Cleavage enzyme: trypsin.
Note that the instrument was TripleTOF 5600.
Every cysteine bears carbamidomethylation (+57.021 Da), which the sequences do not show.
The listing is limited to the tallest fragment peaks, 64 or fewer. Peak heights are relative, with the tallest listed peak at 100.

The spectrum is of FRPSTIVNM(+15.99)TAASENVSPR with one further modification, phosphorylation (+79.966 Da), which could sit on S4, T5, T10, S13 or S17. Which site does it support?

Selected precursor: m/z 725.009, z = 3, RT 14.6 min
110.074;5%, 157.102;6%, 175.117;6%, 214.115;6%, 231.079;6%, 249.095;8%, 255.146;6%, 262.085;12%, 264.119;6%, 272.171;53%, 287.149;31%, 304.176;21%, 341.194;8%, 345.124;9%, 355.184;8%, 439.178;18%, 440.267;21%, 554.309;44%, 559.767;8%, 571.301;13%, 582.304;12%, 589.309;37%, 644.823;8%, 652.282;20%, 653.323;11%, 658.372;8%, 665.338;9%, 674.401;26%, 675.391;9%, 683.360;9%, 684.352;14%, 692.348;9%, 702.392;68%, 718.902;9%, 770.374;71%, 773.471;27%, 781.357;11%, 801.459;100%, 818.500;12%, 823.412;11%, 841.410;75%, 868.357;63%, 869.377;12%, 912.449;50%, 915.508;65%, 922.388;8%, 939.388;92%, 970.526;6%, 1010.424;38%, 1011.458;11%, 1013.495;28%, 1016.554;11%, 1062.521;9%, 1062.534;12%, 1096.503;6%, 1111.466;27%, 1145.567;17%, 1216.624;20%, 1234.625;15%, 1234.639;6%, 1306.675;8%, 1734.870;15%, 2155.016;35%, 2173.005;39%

Answer: S17 (FRPSTIVNM(+15.99)TAASENVS(+79.97)PR). The modification must be on S17, not on S13, to fit y3 at 439.178, y5 at 652.282 and b16 at 1734.870. Placement on S17 fits y7 at 868.357, y8 at 939.388 and y9 at 1010.424; placement on T10 does not. The signal assigned to b6 at 702.392, b7 at 801.459 and y8 at 939.388 is compatible with S17 and not with T5.

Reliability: near certain, 99%
Fragment annotation:
mz,ion
801.459,b7
939.388,y8
841.410,y8-H3PO4
770.374,y7-H3PO4
702.392,b6
915.508,b8
868.357,y7
272.171,y2
912.449,y9-H3PO4
554.309,y5-H3PO4
2173.005,precursor
1010.424,y9
589.309,b5
287.149,b2-NH3
1013.495,y10-H3PO4
1111.466,y10
773.471,a7
674.401,a6
304.176,b2
440.267,y4-H3PO4
652.282,y5
1216.624,b11-H2O
439.178,y3
1145.567,b10-H2O
1734.870,b16
1234.625,b11
571.301,b5-H2O
1062.534,b9
262.085,internal NM(+15.99)
582.304,b10(2+)
653.323,b12(2+)
683.360,y6-H3PO4
692.348,precursor-H3PO4(3+)
341.194,y3-H3PO4
644.823,b12-NH3(2+)
255.146,y2-NH3
175.117,y1